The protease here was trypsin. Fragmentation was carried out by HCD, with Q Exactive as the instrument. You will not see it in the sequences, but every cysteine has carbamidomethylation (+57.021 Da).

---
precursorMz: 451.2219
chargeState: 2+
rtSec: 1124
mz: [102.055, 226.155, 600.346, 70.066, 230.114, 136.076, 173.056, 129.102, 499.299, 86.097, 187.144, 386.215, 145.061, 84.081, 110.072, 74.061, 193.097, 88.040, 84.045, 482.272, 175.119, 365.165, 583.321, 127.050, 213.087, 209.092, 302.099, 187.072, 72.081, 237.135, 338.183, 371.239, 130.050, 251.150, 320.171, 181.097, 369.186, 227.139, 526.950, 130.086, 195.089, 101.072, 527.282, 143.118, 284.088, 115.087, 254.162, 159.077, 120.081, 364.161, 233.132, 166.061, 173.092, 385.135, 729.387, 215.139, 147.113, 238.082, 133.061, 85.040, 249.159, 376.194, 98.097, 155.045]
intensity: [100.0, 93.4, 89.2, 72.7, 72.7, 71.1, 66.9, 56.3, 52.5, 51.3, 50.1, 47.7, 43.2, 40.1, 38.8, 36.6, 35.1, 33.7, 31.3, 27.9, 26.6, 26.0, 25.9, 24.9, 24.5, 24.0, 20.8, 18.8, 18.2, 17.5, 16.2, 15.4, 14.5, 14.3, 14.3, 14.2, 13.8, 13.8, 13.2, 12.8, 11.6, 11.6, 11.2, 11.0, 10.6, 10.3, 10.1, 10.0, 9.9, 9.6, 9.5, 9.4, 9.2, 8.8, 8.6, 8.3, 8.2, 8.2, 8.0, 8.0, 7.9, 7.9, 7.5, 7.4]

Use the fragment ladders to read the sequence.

Given a precursor m/z of 451.2219 and a charge of 2+, the neutral mass equals 900.429 Da.

In the y series, reading runs from the C-terminus and begins at water plus a proton (19.018):
y1 133.061: +114.043 = N
y2 230.114: +97.053 = P
y3 386.215: +156.101 = R
y4 499.299: +113.084 = L/I
y5 600.346: +101.047 = T
y6 729.387: +129.041 = E
Intact peptide (MH+) less the final y ion: 172.05 = a gap (could be D + G, in either order)

From the N-terminus, the b series, with one proton (1.007) as its origin:
b2 173.056: +172.049 = a gap (could be D + G, in either order)
b3 302.099: +129.043 = E

These singly charged ions give only part of the sequence: (172.049 Da)ETLRPN. I and L are not distinguished.

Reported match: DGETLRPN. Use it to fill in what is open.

DG accounts for the 172.049 gap (calc. 172.048).
Its calculated mass is 900.430 Da, and the precursor gives 900.429.

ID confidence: firm, 99%
Fragment annotation: 70.066: P immonium | 74.061: T immonium | 84.045: E-H2O immonium | 86.097: L/I immonium | 88.040: a1+ | 102.055: E immonium | 133.061: y1+ | 145.061: a2+ | 155.045: b2-H2O+ | 159.077: GE-CO internal | 173.056: b2+ | 187.072: GE internal | 187.144: TL-CO internal | 213.087: y2-NH3+ | 215.139: TL internal | 230.114: y2+ | 254.162: RP internal | 284.088: b3-H2O+ | 302.099: b3+ | 369.186: y3-NH3+ | 371.239: TLR internal | 376.194: b7-H2O++ | 385.135: b4-H2O+ | 386.215: y3+ | 482.272: y4-NH3+ | 499.299: y4+ | 583.321: y5-NH3+ | 600.346: y5+ | 729.387: y6+